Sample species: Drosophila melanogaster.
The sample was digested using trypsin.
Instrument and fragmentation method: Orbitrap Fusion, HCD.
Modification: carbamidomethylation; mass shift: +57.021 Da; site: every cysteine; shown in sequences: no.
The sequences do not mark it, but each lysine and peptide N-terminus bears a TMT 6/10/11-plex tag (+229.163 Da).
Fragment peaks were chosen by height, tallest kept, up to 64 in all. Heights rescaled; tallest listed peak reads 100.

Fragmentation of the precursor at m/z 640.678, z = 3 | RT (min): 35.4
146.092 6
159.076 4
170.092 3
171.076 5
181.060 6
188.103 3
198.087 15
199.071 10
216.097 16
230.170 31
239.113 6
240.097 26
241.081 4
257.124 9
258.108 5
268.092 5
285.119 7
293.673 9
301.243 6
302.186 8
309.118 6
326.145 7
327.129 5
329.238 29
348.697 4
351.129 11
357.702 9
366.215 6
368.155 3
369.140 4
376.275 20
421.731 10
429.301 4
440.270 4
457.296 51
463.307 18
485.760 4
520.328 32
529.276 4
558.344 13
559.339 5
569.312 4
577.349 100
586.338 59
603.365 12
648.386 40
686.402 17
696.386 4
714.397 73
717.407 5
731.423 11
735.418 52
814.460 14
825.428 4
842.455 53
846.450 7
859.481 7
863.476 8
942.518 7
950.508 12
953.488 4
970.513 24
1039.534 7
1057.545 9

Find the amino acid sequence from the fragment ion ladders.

A precursor at m/z 640.678 with charge 3+ means a neutral mass of 1919.012 Da.

y ladder, starting at 19.018 for water plus a proton, read from the C-terminus:
y1 376.275: +357.257 = K(+229.16)
y2 463.307: +87.032 = S
y3 520.328: +57.021 = G
y4 577.349: +57.021 = G
y5 648.386: +71.037 = A
y6 735.418: +87.032 = S
y7 863.476: +128.058 = Q
y8 950.508: +87.032 = S
Difference between MH+ and the last y ion: 969.51 = an unassigned stretch

b series, read from the N-terminus, starting from a proton (1.007):
b1 329.238: +328.231 = V with the terminal +229.16
b2 457.296: +128.058 = Q
b3 586.338: +129.042 = E
b4 714.397: +128.059 = Q
b5 842.455: +128.058 = Q
b6 970.513: +128.058 = Q
b7 1057.545: +87.032 = S

Matched to VQEQQQSQSAGGSK, 1919.011 Da calc.

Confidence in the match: 99%
Ions assigned: 159.08: int. SA, 188.10: int. QS-CO, 198.09: int. QS-H2O, 216.10: int. QS, 230.17: cleaved tag, 240.10: int. QE-H2O, 257.12: int. QQ, 258.11: int. QE, 301.24: a1+, 329.24: b1+, 376.28: y1+, 429.30: a2+, 440.27: b2-NH3+, 457.30: b2+, 463.31: y2+, 520.33: y3+, 558.34: a3+, 559.34: y4-H2O+, 569.31: b3-NH3+, 577.35: y4+, 586.34: b3+, 648.39: y5+, 686.40: a4+, 696.39: b4-H2O+, 714.40: b4+, 717.41: y6-H2O+, 735.42: y6+, 814.46: a5+, 825.43: b5-NH3+, 842.46: b5+, 846.45: y7-NH3+, 863.48: y7+, 942.52: a6+, 950.51: y8+, 953.49: b6-NH3+, 970.51: b6+, 1039.53: b7-H2O+, 1057.55: b7+